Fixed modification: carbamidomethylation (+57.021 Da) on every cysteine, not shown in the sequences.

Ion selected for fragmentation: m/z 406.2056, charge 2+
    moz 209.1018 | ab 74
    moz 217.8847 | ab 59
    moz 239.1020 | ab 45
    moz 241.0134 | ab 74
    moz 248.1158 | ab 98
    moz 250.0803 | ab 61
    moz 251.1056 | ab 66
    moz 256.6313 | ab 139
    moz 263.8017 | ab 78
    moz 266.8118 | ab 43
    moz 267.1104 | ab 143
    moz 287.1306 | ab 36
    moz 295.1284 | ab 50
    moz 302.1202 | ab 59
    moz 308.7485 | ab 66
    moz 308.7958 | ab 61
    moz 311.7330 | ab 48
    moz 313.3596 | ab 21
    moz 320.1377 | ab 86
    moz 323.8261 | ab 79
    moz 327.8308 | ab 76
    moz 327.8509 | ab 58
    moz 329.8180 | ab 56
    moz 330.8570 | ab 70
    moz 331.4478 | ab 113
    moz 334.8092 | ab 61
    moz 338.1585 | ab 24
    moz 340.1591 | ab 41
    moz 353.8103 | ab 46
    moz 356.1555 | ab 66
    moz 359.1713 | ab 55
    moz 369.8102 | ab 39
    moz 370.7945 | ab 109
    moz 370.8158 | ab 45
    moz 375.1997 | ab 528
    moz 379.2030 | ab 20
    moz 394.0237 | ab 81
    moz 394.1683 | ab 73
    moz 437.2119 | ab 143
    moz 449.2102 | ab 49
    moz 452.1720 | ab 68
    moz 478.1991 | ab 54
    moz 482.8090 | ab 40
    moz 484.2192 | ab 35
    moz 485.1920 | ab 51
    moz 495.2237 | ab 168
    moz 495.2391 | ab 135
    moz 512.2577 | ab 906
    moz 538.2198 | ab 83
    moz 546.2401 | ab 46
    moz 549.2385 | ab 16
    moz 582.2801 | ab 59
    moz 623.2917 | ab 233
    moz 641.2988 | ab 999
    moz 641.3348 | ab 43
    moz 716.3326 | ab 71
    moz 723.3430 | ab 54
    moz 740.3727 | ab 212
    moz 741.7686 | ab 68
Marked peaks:
| m/z | ion |
|---|---|
| 375.20 | y3 +AER |
| 512.26 | y4 +H |
| 256.63 | y4^2+ |
| 641.30 | y5 +E |
| 740.37 | y6 +V |
| 437.21 | b4 |
| 287.13 | y2-NH3 |
| 495.22 | y4-NH3 |
| 248.12 | y4-NH3^2+ |
| 623.29 | y5-H2O |
| 723.34 | y6-NH3 |
| 209.10 | internal-HA |
| 267.11 | internal-EH |
Suggested sequence: AVEHAER [95%]
Modifications: none
Theoretical neutral mass: 810.3984 Da
Precursor mass error: -2.2 ppm
Matched intensity: 58%
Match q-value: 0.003
Protein match: DUF883 domain-containing protein (CCNA_03674, A0A0H3CC69)

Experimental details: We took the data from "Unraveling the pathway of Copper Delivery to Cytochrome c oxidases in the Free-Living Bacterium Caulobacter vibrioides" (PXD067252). Species sampled: Caulobacter vibrioides NA1000. The sample: strain: NA1000; material: whole cells. Peptides were generated by digestion with trypsin. The measurements were made on timsTOF Pro.